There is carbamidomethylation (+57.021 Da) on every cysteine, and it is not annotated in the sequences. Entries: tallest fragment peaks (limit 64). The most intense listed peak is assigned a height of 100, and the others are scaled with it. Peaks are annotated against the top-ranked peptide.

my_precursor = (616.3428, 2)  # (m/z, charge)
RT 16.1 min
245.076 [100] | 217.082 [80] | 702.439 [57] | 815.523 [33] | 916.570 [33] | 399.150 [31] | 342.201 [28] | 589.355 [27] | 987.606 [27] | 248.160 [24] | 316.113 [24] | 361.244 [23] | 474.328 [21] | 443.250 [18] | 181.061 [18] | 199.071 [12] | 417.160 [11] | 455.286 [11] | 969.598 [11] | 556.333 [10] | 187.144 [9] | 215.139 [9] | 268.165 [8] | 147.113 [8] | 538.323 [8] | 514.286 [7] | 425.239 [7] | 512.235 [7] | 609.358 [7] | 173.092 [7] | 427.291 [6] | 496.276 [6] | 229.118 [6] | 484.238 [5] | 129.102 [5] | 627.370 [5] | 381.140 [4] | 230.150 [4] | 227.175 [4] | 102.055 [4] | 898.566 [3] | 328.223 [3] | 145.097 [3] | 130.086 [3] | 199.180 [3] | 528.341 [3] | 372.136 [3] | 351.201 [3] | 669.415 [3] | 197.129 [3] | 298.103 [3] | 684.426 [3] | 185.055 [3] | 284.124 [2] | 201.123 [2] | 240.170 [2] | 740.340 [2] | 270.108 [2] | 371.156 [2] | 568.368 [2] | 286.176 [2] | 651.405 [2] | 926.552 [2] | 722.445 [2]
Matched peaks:
102.055: imm. E
129.102: y1-H2O
130.086: y1-NH3
145.097: a2
147.113: y1
173.092: b2
268.165: b3-H2O
286.176: b3
361.244: y3
512.235: b5-H2O
589.355: y5
684.426: y6-H2O
702.439: y6
Potential peptides:
  ATLDELLDTLK (highly likely)
PTMs: none
Calculated mass: 1230.6707 Da
Precursor error: +0.3 ppm
Share of listed intensity explained: 20%
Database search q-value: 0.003
Measured neutral mass: 1230.671 Da

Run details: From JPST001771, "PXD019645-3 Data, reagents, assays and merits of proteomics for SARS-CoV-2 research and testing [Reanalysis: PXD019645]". Conditions of this sample: material: cells. The proteins had been digested by trypsin. Which instrument? Orbitrap Fusion Lumos.